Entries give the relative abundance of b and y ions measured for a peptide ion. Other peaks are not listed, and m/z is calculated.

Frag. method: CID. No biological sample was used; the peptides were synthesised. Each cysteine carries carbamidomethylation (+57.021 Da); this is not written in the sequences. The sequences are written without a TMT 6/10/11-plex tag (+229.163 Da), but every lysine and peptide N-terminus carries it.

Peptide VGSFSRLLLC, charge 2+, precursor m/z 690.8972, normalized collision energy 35
292.133 (0.05) [y2]
329.239 (0.11) [b1]
386.260 (0.06) [b2]
432.250 (0.13) [b6²⁺]
473.292 (0.05) [b3]
488.793 (0.07) [b7²⁺]
498.271 (0.02) [y8²⁺]
518.301 (0.03) [y4]
526.781 (0.02) [y9²⁺]
545.335 (0.40) [b8²⁺]
601.877 (1.00) [b9²⁺]
620.361 (0.22) [b4]
674.402 (0.18) [y5]
707.393 (0.03) [b5]
761.434 (0.04) [y6]
863.494 (0.04) [b6]
908.502 (0.02) [y7]
976.578 (0.01) [b7]
995.534 (0.05) [y8]
1052.556 (0.41) [y9]
1089.662 (0.07) [b8]
1202.746 (0.04) [b9]

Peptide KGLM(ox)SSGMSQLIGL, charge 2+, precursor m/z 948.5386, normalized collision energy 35
568.331 (0.01) [b7²⁺]
587.428 (0.03) [b1]
633.851 (0.04) [b8²⁺]
677.367 (0.03) [b9²⁺]
741.396 (0.32) [b10²⁺]
757.534 (0.03) [b3]
797.938 (1.00) [b11²⁺]
854.481 (0.88) [b12²⁺]
882.991 (0.26) [b13²⁺]
904.569 (0.02) [b4]
905.476 (0.01) [y9]
1078.633 (0.02) [b6]
1266.695 (0.04) [b8]
1353.727 (0.02) [b9]
1481.786 (0.01) [b10]

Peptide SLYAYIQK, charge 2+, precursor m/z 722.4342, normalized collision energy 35
317.202 (0.20) [b1]
376.276 (1.00) [y1]
426.263 (0.04) [y5²⁺]
430.286 (0.28) [b2]
504.334 (0.28) [y2]
507.795 (0.08) [y6²⁺]
564.337 (0.05) [y7²⁺]
593.350 (0.39) [b3]
617.418 (0.28) [y3]
664.387 (0.26) [b4]
780.482 (0.33) [y4]
827.450 (0.29) [b5]
851.519 (0.21) [y5]
940.534 (0.37) [b6]
1014.582 (0.39) [y6]
1068.593 (0.27) [b7]
1127.666 (0.12) [y7]